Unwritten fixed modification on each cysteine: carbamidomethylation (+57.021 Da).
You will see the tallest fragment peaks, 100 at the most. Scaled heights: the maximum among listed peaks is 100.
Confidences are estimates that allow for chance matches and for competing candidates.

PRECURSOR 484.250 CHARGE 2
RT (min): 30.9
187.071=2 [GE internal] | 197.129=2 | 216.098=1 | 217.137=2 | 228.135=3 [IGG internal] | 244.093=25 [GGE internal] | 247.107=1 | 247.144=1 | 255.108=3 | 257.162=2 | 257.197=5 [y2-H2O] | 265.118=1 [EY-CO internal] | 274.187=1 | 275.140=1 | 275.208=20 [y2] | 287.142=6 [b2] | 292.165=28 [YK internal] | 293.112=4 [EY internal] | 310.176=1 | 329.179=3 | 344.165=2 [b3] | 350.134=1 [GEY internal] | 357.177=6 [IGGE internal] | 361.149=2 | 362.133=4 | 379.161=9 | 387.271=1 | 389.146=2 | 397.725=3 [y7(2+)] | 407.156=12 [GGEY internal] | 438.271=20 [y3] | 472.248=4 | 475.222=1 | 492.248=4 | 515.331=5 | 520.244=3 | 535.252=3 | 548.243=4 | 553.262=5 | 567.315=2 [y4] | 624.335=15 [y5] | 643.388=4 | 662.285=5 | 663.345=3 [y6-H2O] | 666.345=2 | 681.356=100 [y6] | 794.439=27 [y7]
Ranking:
1. [+42.0106]-MIGGEYKK: 0.99
Chemical formula: C43H70N10O13S
Cleavages seen: 6 of 7
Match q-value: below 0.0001
Protein: EF-hand domain-containing protein (LMXM_19_0340, E9ARY6)
Taxon: Leishmania mexicana
Observed mass: 966.485 Da

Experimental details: Species of origin: Leishmania mexicana MHOM/GT/2001/U1103. Digestion: trypsin. Precursors were fragmented using HCD; instrument: Q Exactive.